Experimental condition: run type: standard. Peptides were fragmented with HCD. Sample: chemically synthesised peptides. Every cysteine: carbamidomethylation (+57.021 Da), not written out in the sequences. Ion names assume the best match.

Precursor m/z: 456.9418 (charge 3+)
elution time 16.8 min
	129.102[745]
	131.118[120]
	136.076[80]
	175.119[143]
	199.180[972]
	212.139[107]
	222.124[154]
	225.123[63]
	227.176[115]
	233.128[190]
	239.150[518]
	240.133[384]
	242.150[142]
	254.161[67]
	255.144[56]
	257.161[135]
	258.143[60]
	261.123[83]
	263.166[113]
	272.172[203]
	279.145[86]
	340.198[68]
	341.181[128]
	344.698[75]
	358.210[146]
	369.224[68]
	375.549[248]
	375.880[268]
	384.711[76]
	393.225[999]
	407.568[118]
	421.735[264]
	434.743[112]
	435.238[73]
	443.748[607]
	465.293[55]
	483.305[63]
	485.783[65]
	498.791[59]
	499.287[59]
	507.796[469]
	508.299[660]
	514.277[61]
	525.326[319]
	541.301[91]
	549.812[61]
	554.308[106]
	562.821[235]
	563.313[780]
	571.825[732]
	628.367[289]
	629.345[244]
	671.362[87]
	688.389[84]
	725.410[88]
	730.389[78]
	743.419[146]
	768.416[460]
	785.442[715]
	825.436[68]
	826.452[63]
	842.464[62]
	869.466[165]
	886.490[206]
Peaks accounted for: 175.119 = y1 +R, 272.172 = y2 +P, 525.326 = y4 +PR, 263.166 = y4^2, 688.389 = y5 +Y, 344.698 = y5^2, 785.442 = y6 +P, 393.225 = y6^2, 886.490 = y7 +T, 443.748 = y7^2, 507.796 = y8^2 +K, 571.825 = y9^2 +Q, 628.367 = y10^2 +I, 227.176 = b2 +II, 254.161 = y2-H2O, 255.144 = y2-NH3, 508.299 = y4-NH3, 671.362 = y5-NH3, 768.416 = y6-NH3, 384.711 = y6-NH3^2, 869.466 = y7-NH3, 434.743 = y7-H2O^2, 435.238 = y7-NH3^2, 498.791 = y8-H2O^2, 499.287 = y8-NH3^2, 562.821 = y9-H2O^2, 563.313 = y9-NH3^2, 199.180 = a2, 233.128 = internal-PY-CO, 242.150 = internal-IQ, 257.161 = internal-QK, 261.123 = internal-PY, 340.198 = internal-QKT-H2O, 358.210 = internal-QKT, 514.277 = internal-PYPR, 136.076 = imm. Y
Sequence: IIQKTPYPRPR
Assignment confidence: firm, 99%
Chemical formula: C63H105N19O15; Calculated mass: 1367.8038 Da; Cleavages seen: 9 of 10; Neutral mass: 1367.804 Da; Order taken from the database: P8-R9